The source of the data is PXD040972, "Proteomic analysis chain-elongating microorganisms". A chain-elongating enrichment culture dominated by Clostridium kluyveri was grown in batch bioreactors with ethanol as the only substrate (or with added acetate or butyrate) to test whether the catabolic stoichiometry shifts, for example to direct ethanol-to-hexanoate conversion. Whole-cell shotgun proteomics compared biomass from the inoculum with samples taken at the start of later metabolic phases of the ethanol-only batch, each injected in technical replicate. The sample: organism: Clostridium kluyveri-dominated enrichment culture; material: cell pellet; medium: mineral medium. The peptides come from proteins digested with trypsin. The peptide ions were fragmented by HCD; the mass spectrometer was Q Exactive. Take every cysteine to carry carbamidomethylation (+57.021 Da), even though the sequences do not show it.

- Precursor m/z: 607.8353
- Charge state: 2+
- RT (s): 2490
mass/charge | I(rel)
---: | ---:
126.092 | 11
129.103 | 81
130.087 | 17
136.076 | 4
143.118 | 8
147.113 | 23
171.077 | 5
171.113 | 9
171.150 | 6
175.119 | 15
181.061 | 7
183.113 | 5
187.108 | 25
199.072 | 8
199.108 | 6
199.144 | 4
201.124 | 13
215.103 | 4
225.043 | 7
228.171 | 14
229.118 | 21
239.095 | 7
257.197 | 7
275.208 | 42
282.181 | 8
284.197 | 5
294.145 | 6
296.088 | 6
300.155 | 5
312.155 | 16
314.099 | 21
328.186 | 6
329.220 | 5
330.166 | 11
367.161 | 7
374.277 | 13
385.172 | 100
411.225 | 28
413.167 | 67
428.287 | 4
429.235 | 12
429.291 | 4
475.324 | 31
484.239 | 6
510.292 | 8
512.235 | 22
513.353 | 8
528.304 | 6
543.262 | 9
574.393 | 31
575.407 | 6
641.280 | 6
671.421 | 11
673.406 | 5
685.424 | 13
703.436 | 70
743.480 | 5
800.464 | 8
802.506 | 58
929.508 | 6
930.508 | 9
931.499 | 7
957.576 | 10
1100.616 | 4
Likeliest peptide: [Gln->pyro-Glu]-QSDVVEVTVKK [0.99]
Elemental formula: C53H91N13O19
Mass error: +0.5 ppm
Intensity explained: 77%
Bond coverage: 9 of 10
Stretches of unproven order: Q1-S2
Fragment matches:
mz,ion
147.113,y(1)+
275.208,y(2)+
374.277,y(3)+
475.324,y(4)+
574.393,y(5)+
703.436,y(6)+
802.506,y(7)+
199.072,b(2)+
314.099,b(3)+
413.167,b(4)+
512.235,b(5)+
641.280,b(6)+
129.103,y(1)-H2O+
130.087,y(1)-NH3+
257.197,y(2)-H2O+
685.424,y(6)-H2O+
181.061,b(2)-H2O+
296.088,b(3)-H2O+
171.077,a(2)+
385.172,a(4)+
484.239,a(5)+
171.150,VV-CO internal
183.113,VT-H2O internal
187.108,DV-CO internal
199.144,VV internal
201.124,VT internal
215.103,DV internal
228.171,VK internal
229.118,VE internal
312.155,EVT-H2O internal
328.186,VVE internal
329.220,TVK internal
330.166,EVT internal
428.287,VTVK internal
429.235,VEVT internal